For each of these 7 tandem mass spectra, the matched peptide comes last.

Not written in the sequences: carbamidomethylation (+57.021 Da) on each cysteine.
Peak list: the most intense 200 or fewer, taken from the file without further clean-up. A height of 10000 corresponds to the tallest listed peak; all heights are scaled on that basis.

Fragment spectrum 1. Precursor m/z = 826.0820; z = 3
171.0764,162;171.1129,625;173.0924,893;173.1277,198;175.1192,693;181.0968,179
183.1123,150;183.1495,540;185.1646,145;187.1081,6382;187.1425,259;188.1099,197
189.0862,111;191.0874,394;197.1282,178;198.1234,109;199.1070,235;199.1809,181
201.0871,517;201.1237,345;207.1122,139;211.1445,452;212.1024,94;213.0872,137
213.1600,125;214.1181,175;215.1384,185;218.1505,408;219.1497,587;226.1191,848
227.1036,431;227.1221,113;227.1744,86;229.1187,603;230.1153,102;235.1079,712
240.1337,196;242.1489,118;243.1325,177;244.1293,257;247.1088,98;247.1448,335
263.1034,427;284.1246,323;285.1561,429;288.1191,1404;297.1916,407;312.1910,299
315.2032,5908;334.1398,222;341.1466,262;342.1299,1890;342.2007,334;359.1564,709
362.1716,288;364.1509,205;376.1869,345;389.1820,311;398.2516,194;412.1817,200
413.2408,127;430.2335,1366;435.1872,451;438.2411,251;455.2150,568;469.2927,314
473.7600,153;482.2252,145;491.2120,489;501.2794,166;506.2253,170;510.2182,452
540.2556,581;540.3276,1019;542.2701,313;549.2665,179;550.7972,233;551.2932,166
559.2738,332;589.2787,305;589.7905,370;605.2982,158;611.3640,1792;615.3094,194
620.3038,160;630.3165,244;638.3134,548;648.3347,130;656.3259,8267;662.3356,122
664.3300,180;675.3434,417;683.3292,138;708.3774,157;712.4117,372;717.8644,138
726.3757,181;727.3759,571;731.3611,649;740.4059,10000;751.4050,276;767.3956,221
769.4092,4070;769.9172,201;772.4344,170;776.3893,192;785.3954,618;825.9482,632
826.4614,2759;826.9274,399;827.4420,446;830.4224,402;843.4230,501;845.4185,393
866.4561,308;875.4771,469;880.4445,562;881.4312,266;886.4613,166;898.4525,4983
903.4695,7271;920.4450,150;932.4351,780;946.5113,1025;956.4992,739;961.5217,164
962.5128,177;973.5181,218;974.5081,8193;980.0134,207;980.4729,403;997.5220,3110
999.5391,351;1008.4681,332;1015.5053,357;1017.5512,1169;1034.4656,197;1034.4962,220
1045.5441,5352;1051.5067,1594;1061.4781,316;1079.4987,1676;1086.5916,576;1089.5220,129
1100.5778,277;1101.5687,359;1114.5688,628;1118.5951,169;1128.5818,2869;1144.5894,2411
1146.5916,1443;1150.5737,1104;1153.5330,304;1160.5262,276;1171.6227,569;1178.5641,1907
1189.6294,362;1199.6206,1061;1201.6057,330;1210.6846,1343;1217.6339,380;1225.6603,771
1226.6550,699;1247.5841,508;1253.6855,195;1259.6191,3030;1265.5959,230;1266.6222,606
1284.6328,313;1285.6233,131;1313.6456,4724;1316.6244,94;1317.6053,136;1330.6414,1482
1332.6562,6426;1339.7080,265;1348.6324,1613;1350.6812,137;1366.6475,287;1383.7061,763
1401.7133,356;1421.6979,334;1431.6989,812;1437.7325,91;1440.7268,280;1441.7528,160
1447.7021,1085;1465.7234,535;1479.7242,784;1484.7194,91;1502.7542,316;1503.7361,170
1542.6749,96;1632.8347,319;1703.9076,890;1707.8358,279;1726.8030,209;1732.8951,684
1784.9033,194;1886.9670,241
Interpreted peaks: 218.1505 (y2 +AK), 315.2032 (y3 +P), 430.2335 (y4 +D), 559.2738 (y5 +E), 656.3259 (y6 +P), 769.4092 (y7 +L), 898.4525 (y8 +E), 997.5220 (y9 +V), 1144.5894 (y10 +F), 1259.6191 (y11 +D), 630.3165 (y11 2+), 1431.6989 (y13 +TA), 398.2516 (b4), 469.2927 (b5 +A), 540.3276 (b6 +A), 611.3640 (b7 +A), 740.4059 (b8 +E), 903.4695 (b9 +Y), 974.5081 (b10 +A), 1045.5441 (b11 +A), 1146.5916 (b12 +T), 1217.6339 (b13 +A), 1332.6562 (b14 +D), 1479.7242 (b15 +F), 1707.8358 (b17 +VE), 201.1237 (y2-NH3), 297.1916 (y3-H2O), 638.3134 (y6-H2O), 751.4050 (y7-H2O), 880.4445 (y8-H2O), 881.4312 (y8-NH3), 1484.7194 (y14-H2O), 956.4992 (b10-H2O), 1128.5818 (b12-H2O), 1199.6206 (b13-H2O), 731.3611 (b15-H2O 2+), 845.4185 (b17-H2O 2+), 1015.5053 (b20-NH3 2+), 712.4117 (a8), 875.4771 (a9), 946.5113 (a10), 1017.5512 (a11), 1118.5951 (a12), 1189.6294 (a13), 171.1129 (internal GI), 173.0924 (internal AT), 183.1495 (internal LP-CO), 199.1070 (internal PE-CO), 201.0871 (internal AE), 207.1122 (internal YA-CO), 211.1445 (internal LP), 213.0872 (internal DP), 214.1181 (internal AAA), 215.1384 (internal EL-CO), 219.1497 (internal FV-CO), 226.1191 (internal AAT-H2O), 227.1036 (internal PE), 229.1187 (internal VE), 235.1079 (internal YA), 242.1489 (internal AGI), 243.1325 (internal EL), 244.1293 (internal AAT), 247.1448 (internal FV), 263.1034 (internal DF), 284.1246 (internal DPA), 288.1191 (internal TAD), 334.1398 (internal ADF), 342.1299 (internal PED), 342.2007 (internal VEL), 359.1564 (internal ATAD), 362.1716 (internal DFV), 364.1509 (internal AEY), 376.1869 (internal FVE), 435.1872 (internal AAEY), 455.2150 (internal LPED), 491.2120 (internal DFVE), 510.2182 (internal PEDPA), 227.1221 (internal AAT-H2O isotope)
Matches:
#1 RAGIAAAEYAATADFVELPEDPAK - 99%
Neutral mass: 2475.224 Da | Order not fixed by the main ion series: R1-I4, A23-K24

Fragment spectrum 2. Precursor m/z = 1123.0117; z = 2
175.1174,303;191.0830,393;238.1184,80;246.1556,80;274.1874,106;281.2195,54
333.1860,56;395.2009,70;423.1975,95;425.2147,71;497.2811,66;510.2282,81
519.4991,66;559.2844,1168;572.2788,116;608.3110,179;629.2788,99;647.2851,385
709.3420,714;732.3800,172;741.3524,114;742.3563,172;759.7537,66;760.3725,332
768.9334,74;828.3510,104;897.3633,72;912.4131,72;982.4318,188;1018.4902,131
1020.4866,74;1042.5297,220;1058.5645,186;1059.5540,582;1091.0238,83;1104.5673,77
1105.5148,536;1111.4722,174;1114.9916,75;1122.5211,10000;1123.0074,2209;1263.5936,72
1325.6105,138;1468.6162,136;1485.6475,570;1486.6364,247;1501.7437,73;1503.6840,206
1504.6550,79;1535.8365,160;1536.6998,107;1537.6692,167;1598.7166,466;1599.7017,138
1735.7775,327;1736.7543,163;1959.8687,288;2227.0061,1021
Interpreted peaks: 175.1174 (y1 +R), 425.2147 (y3 +SY), 572.2788 (y4 +F), 709.3420 (y5 +H), 982.4318 (y8 +SAD), 1111.4722 (y9 +E), 1325.6105 (y11 +TL), 1485.6475 (y12 +C), 1598.7166 (y13 +I), 1735.7775 (y14 +H), 1959.8687 (y16 +HS), 423.1975 (b4), 510.2282 (b5 +S), 647.2851 (b6 +H), 760.3725 (b7 +I), 1263.5936 (b11), 1468.6162 (y12-NH3), 629.2788 (b6-H2O), 742.3563 (b7-H2O), 828.3510 (b15-H2O 2+), 395.2009 (a4), 732.3800 (a7), 1123.0074 (prec 2+)
Matches:
#1 VGEHSHICTLESADHFSYR - 99%
Neutral mass: 2244.009 Da | Order not fixed by the main ion series: V1-E3, T9-L10, S12-D14, S17-Y18

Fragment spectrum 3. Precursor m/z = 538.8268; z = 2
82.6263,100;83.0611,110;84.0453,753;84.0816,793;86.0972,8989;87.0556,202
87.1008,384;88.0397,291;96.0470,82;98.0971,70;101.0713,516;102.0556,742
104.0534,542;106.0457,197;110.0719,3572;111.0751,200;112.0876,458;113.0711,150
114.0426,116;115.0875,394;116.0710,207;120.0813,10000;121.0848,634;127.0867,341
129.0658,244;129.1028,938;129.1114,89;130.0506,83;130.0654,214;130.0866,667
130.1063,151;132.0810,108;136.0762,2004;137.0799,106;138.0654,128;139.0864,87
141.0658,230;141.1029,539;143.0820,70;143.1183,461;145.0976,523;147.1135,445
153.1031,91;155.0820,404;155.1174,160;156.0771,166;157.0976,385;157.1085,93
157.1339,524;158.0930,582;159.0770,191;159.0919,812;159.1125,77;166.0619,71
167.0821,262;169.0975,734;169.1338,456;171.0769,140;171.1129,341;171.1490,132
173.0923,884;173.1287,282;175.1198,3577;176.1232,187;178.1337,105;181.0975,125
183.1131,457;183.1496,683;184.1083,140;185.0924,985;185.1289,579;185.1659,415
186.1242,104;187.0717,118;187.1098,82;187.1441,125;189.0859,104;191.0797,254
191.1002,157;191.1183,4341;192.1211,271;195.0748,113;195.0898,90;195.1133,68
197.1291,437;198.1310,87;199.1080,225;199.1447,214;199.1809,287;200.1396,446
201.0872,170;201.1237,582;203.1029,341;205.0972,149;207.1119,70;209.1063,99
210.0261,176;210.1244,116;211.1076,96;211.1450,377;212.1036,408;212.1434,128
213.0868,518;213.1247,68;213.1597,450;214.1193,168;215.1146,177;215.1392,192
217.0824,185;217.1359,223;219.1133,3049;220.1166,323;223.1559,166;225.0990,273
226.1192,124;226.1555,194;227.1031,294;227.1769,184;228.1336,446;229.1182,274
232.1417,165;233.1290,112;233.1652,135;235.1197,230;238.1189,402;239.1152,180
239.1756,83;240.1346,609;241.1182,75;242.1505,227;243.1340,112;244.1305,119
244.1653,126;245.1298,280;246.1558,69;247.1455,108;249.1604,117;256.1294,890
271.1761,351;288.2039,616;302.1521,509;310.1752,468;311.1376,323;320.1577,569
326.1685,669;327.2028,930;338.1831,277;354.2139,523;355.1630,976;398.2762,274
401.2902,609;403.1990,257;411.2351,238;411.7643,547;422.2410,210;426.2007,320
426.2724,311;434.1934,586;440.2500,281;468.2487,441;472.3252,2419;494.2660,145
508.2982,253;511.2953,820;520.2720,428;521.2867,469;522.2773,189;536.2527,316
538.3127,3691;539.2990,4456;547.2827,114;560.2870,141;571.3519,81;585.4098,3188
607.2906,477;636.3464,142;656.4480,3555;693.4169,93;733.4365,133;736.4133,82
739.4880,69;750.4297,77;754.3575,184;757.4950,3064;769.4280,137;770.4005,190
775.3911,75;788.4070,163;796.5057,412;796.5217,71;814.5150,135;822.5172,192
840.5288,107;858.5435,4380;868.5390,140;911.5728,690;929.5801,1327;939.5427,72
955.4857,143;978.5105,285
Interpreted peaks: 175.1198 (y1 +R), 288.2039 (y2 +L), 401.2902 (y3 +L), 472.3252 (y4 +A), 585.4098 (y5 +L), 656.4480 (y6 +A), 757.4950 (y7 +T), 858.5435 (y8 +T), 929.5801 (y9 +A), 219.1133 (b2 +FA), 320.1577 (b3 +T), 157.1085 (y1-H2O), 158.0930 (y1-NH3), 271.1761 (y2-NH3), 739.4880 (y7-H2O), 840.5288 (y8-H2O), 911.5728 (y9-H2O), 302.1521 (b3-H2O), 403.1990 (b4-H2O), 191.1183 (a2), 145.0976 (internal AT-CO), 155.0820 (internal AT-H2O), 157.1339 (internal AL-CO), 173.0923 (internal AT), 185.0924 (internal TT-H2O), 185.1289 (internal AL), 199.1809 (internal LL-CO), 203.1029 (internal TT), 227.1769 (internal LL), 86.0972 (immonium L/I), 112.0876 (immonium R-NH3), 120.0813 (immonium F), 87.1008 (immonium L/I isotope), 121.0848 (immonium F isotope), 176.1232 (y1 isotope), 192.1211 (a2 isotope), 220.1166 (b2 isotope)
Matches:
#1 FATTALALLR - 99%
Neutral mass: 1075.639 Da | Order not fixed by the main ion series: none

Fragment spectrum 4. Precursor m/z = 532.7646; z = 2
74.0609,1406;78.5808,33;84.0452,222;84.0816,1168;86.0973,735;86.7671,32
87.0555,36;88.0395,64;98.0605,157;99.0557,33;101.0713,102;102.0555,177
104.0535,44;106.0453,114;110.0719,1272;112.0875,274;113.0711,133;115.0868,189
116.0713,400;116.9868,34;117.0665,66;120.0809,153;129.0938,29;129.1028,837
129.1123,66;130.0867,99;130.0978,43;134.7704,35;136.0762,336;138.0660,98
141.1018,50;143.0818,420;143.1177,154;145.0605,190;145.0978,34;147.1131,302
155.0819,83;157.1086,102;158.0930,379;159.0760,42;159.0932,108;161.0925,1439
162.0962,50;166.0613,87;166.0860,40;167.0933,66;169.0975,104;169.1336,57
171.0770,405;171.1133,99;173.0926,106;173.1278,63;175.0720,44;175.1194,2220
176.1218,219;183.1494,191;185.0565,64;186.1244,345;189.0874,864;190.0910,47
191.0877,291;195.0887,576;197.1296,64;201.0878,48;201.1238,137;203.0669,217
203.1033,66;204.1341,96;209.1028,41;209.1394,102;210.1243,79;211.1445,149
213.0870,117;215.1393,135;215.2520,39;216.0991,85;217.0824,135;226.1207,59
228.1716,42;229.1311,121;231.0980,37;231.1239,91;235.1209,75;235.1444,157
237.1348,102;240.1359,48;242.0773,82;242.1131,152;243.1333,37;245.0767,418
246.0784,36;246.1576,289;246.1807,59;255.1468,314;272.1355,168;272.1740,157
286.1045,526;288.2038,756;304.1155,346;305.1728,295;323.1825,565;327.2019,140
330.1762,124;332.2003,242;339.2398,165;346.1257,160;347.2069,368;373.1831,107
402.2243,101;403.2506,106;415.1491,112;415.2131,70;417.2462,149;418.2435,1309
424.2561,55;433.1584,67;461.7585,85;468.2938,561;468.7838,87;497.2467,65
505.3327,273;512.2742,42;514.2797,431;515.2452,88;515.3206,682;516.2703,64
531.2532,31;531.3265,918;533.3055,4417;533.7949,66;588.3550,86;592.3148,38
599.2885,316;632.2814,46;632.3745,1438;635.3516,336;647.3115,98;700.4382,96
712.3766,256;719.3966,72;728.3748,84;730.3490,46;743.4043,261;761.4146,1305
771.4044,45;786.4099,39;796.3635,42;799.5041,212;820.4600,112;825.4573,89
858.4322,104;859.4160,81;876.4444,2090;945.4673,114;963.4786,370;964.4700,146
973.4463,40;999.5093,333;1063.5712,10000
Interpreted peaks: 175.1194 (y1 +R), 246.1576 (y2 +A), 347.2069 (y3 +T), 418.2435 (y4 +A), 632.3745 (y6 +TL), 761.4146 (y7 +E), 876.4444 (y8 +D), 963.4786 (y9 +S), 189.0874 (b2 +TS), 304.1155 (b3 +D), 433.1584 (b4 +E), 157.1086 (y1-H2O), 158.0930 (y1-NH3), 229.1311 (y2-NH3), 330.1762 (y3-NH3), 743.4043 (y7-H2O), 858.4322 (y8-H2O), 859.4160 (y8-NH3), 945.4673 (y9-H2O), 171.0770 (b2-H2O), 286.1045 (b3-H2O), 415.1491 (b4-H2O), 74.0609 (a1), 161.0925 (a2), 346.1257 (internal DET), 84.0452 (immonium E-H2O), 86.0973 (immonium L/I), 88.0395 (immonium D), 102.0555 (immonium E), 112.0875 (immonium R-NH3), 129.1123 (immonium R), 162.0962 (a2 isotope), 176.1218 (y1 isotope), 190.0910 (b2 isotope)
Matches:
#1 TSDETLATAR - 99%
Neutral mass: 1063.515 Da | Order not fixed by the main ion series: T5-L6

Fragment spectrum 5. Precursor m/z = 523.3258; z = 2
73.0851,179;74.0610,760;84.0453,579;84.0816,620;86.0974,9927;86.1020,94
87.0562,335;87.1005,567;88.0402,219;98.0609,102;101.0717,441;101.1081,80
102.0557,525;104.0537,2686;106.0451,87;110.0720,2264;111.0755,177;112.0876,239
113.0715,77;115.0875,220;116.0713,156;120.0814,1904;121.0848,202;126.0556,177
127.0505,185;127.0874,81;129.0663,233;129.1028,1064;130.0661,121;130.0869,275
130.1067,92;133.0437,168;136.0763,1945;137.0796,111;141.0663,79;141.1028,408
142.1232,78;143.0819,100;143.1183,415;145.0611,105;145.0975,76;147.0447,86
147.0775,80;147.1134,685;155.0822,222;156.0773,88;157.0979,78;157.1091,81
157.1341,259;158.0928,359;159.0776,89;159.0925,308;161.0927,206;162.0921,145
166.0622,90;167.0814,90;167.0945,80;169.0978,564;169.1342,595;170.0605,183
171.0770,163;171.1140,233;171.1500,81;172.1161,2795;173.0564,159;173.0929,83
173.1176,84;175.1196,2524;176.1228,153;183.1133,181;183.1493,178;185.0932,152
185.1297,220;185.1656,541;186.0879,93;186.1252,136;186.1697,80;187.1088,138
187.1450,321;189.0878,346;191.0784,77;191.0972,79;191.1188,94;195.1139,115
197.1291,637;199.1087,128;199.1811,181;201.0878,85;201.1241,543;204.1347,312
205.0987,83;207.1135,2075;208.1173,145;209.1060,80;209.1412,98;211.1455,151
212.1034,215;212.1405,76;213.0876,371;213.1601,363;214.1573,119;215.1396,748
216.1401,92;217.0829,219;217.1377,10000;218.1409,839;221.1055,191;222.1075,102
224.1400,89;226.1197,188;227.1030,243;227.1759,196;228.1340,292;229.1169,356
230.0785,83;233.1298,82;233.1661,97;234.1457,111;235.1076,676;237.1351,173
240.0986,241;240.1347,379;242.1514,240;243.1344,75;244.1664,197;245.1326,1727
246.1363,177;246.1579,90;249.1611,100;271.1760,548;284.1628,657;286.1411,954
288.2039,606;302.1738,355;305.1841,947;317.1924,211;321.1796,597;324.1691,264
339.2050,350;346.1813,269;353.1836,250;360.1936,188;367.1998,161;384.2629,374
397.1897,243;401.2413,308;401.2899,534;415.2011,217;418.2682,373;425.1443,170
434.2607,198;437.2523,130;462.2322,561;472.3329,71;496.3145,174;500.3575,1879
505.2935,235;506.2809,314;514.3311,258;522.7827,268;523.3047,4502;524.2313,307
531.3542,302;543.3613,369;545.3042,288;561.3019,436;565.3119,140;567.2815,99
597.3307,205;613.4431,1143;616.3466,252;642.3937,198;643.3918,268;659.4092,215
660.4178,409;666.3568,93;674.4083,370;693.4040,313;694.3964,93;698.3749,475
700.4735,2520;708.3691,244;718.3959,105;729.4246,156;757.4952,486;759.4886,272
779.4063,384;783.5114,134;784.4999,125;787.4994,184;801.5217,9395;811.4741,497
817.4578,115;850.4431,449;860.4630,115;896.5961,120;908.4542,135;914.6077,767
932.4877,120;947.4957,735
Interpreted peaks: 175.1196 (y1 +R), 288.2039 (y2 +I), 401.2899 (y3 +L), 500.3575 (y4 +V), 613.4431 (y5 +I), 700.4735 (y6 +S), 801.5217 (y7 +T), 914.6077 (y8 +I), 245.1326 (b2 +MI), 346.1813 (b3 +T), 157.1091 (y1-H2O), 158.0928 (y1-NH3), 271.1760 (y2-NH3), 384.2629 (y3-NH3), 783.5114 (y7-H2O), 784.4999 (y7-NH3), 896.5961 (y8-H2O), 415.2011 (b4-H2O), 217.1377 (a2), 161.0927 (internal TS-CO), 171.0770 (internal TS-H2O), 183.1133 (internal SI-H2O), 185.1656 (internal IV-CO), 187.1450 (internal IT-CO), 189.0878 (internal TS), 197.1291 (internal IT-H2O), 199.1811 (internal LI-CO), 201.1241 (internal SI), 213.1601 (internal IV), 215.1396 (internal IT), 227.1759 (internal LI), 284.1628 (internal ITS-H2O), 302.1738 (internal ITS), 401.2413 (internal TSIV), 74.0610 (immonium T), 86.0974 (immonium L/I), 104.0537 (immonium M), 112.0876 (immonium R-NH3), 87.1005 (immonium L/I isotope), 176.1228 (y1 isotope), 186.1697 (internal IV-CO isotope), 218.1409 (a2 isotope), 246.1363 (b2 isotope)
Matches:
#1 MITSIVLIR - 99%
Neutral mass: 1044.637 Da | Order not fixed by the main ion series: none

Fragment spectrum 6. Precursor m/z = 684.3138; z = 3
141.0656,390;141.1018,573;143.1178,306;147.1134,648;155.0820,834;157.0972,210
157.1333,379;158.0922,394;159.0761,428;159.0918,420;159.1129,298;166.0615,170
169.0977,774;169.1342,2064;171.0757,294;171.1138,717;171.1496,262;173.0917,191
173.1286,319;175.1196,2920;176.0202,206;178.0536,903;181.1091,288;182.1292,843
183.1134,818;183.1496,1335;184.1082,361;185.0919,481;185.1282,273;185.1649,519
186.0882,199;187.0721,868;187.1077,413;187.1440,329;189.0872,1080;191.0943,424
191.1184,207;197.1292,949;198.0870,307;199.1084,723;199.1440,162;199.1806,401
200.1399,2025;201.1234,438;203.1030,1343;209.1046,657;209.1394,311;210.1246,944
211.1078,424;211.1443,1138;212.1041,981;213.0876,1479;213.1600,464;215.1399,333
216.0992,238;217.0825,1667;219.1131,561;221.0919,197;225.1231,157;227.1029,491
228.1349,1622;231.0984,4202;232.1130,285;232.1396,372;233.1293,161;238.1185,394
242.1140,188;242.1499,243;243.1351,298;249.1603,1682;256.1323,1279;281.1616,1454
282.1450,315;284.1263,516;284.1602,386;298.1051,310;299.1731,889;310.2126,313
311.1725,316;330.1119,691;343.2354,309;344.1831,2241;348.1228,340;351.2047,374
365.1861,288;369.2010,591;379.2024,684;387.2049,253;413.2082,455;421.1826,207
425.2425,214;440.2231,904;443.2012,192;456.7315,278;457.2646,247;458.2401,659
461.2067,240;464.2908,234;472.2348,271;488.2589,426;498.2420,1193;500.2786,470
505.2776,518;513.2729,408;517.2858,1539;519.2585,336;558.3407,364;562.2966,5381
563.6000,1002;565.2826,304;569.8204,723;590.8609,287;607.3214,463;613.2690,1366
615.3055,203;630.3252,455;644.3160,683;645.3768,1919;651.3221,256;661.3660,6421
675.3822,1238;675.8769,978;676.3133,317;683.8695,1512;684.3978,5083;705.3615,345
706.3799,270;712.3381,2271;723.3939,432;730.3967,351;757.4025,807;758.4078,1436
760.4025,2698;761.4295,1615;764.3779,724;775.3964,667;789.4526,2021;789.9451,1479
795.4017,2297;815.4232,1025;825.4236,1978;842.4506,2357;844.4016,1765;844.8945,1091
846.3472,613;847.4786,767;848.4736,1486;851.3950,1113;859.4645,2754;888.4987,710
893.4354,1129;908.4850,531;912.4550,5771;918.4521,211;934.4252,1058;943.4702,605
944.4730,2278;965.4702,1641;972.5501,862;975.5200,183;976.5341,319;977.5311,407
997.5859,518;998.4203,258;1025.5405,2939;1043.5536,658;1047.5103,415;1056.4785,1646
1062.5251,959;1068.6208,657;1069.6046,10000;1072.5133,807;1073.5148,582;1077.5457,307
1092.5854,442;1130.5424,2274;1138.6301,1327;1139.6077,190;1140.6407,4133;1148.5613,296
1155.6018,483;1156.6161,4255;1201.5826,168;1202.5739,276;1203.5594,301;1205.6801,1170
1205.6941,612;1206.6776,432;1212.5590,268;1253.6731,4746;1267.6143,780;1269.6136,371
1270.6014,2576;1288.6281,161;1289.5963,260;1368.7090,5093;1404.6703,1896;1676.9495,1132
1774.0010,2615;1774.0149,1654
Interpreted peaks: 175.1196 (y1 +R), 517.2858 (y4 +GER), 365.1861 (y6 2+ +PD), 842.4506 (y7 +I), 1267.6143 (y10 +FYD), 1404.6703 (y11 +H), 844.4016 (y14 2+ +PAD), 217.0825 (b2 +SE), 461.2067 (b4 +FP), 158.0922 (y1-NH3), 712.3381 (y6-NH3), 825.4236 (y7-NH3), 189.0872 (a2)
Matches:
#1 SEFPADHFYDIPDGERR - 90%
Neutral mass: 2049.920 Da | Order not fixed by the main ion series: S1-E2, A5-D6, F8-D10, P12-D13, G14-R16

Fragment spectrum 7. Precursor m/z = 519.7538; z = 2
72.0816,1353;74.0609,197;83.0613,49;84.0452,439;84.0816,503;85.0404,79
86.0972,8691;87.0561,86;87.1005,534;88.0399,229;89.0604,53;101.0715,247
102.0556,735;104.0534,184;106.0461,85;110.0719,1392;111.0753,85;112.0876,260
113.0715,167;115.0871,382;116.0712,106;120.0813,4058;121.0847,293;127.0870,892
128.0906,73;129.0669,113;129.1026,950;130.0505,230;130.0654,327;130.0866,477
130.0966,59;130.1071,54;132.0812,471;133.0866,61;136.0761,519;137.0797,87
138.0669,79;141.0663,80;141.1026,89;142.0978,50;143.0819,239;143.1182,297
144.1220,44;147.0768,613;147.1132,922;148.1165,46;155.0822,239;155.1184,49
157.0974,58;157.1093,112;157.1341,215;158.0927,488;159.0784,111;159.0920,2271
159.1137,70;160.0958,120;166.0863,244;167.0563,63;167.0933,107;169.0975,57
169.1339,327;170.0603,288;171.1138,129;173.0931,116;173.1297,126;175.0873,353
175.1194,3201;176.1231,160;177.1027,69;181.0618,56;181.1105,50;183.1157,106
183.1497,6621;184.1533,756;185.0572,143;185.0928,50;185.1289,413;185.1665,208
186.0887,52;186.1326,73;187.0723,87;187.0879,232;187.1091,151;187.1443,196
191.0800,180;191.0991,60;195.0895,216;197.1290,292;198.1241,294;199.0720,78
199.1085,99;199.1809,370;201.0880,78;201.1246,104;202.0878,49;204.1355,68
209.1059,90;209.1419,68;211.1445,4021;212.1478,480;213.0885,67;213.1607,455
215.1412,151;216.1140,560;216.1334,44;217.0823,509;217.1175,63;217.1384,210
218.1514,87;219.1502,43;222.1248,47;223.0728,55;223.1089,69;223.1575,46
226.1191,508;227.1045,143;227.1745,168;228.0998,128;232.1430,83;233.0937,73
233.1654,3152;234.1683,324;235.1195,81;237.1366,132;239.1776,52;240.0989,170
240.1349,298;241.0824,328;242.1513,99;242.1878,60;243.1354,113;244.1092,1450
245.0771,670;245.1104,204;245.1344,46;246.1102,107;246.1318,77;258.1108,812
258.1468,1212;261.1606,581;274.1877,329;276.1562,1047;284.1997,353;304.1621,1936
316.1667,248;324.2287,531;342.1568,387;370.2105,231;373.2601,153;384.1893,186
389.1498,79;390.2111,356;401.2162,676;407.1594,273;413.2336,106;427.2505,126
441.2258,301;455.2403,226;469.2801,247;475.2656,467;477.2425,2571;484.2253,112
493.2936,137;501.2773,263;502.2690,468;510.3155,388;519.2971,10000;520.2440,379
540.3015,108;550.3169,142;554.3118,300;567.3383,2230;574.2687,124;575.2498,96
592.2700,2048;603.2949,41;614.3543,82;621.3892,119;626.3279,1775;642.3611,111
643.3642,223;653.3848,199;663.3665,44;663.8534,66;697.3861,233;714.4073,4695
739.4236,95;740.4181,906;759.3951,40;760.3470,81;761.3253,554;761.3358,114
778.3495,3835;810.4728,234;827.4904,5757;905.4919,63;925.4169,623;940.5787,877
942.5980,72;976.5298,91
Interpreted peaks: 175.1194 (y1 +R), 390.2111 (y4 +GGT), 477.2425 (y5 +S), 592.2700 (y6 +D), 778.3495 (y7 +W), 925.4169 (y8 +F), 261.1606 (b2 +LF), 157.1093 (y1-H2O), 158.0927 (y1-NH3), 761.3253 (y7-NH3), 233.1654 (a2), 389.1498 (internal WDS), 74.0609 (immonium T), 86.0972 (immonium L/I), 88.0399 (immonium D), 112.0876 (immonium R-NH3), 120.0813 (immonium F), 159.0920 (immonium W), 87.1005 (immonium L/I isotope), 121.0847 (immonium F isotope), 160.0958 (immonium W isotope), 176.1231 (y1 isotope), 234.1683 (a2 isotope)
Matches:
#1 LFWDSGGTR - 99%
Neutral mass: 1037.493 Da | Order not fixed by the main ion series: G6-T8

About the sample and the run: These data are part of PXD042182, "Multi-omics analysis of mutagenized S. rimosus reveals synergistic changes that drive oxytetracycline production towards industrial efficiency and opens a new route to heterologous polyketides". The analysed material came from Streptomyces rimosus subsp. rimosus. The digestion used trypsin. MS/MS acquired on Q Exactive HF. Fragment m/z values are singly charged equivalents where a charge could be assigned, and as recorded otherwise.